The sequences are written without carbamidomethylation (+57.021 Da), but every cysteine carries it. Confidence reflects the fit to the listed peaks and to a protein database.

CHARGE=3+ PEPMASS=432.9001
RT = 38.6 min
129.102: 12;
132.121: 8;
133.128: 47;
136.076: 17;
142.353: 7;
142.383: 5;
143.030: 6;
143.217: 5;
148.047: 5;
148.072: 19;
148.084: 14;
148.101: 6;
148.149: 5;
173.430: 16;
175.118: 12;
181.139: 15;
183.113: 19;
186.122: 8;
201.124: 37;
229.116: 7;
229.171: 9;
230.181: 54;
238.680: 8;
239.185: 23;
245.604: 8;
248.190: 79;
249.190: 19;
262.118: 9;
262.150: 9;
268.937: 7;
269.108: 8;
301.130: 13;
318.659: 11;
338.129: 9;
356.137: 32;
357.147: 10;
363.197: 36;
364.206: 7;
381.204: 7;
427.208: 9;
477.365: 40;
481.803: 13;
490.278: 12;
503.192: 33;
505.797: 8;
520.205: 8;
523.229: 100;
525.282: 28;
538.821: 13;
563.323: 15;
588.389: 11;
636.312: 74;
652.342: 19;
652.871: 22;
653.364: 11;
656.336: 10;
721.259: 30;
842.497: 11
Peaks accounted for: y2+ +PK[Label:2H(4)] at 248.190, y4+ +PK[Label:2H(4)] at 477.365, y4++ at 239.185, y7+ +YSD at 842.497, y8++ +H at 490.278, y1-H2O+ at 133.128, y2-H2O+ at 230.181, immonium Y at 136.076
Assignment: VSMHYSDPK[Label:2H(4)]PK[Label:2H(4)]
ID confidence: toss-up, 55%
Also possible: none of these [toss-up, 45%]
Neutral mass: 1295.678 Da

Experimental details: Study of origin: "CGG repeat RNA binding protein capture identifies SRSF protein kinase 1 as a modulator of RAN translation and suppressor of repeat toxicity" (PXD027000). Material from Homo sapiens was analysed. Recorded for this sample: strain: HEK293T; material: cells; extract: FLAG pull-down of PP7-tagged RNA. Protease: trypsin. Fragmentation by HCD; spectra measured on Orbitrap Fusion.